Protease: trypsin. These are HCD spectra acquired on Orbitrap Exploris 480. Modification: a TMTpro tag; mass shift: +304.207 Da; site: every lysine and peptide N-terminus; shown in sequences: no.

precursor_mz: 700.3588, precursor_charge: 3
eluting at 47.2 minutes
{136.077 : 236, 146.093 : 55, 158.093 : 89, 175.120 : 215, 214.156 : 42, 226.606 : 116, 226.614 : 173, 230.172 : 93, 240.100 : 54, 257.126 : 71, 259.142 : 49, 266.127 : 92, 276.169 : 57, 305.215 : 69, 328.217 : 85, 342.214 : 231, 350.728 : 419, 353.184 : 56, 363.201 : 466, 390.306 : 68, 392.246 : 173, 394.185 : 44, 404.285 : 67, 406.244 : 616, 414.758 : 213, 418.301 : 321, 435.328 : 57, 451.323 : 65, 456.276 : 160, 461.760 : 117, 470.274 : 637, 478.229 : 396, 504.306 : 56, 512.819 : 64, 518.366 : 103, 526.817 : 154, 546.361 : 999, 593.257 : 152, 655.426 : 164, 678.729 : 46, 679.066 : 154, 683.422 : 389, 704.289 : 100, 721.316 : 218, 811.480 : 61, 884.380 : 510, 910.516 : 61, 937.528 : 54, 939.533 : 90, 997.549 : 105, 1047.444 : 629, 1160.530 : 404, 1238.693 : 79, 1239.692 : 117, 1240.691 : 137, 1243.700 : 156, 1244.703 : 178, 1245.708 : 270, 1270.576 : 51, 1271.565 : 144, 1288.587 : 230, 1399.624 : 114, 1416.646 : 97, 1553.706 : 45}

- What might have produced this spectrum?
  LQHQQLYYQDDSTR
How sure: 99%

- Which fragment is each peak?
  * 136.077 = imm. Y
* 158.093 = y1-NH3
* 175.120 = y1
* 257.126 = internal-QQ
* 259.142 = y2-NH3
* 266.127 = internal-QH
* 276.169 = y2
* 305.215 = whole tag
* 342.214 = b3 2+
* 363.201 = y3
* 390.306 = a1
* 394.185 = internal-QHQ
* 406.244 = b4 2+
* 418.301 = b1
* 461.760 = b5-NH3 2+
* 470.274 = b5 2+
* 478.229 = y4
* 518.366 = a2
* 526.817 = b6 2+
* 546.361 = b2
* 593.257 = y5
* 655.426 = a3
* 683.422 = b3
* 704.289 = y6-NH3
* 721.316 = y6
* 811.480 = b4
* 884.380 = y7
* 939.533 = b5
* 1047.444 = y8
* 1160.530 = y9
* 1270.576 = y10-H2O
* 1271.565 = y10-NH3
* 1288.587 = y10
* 1399.624 = y11-NH3
* 1416.646 = y11
* 1553.706 = y12

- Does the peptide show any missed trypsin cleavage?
  No missed cleavages.

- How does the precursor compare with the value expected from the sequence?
  m/z (calc) = 700.3541; error = +6.7 ppm.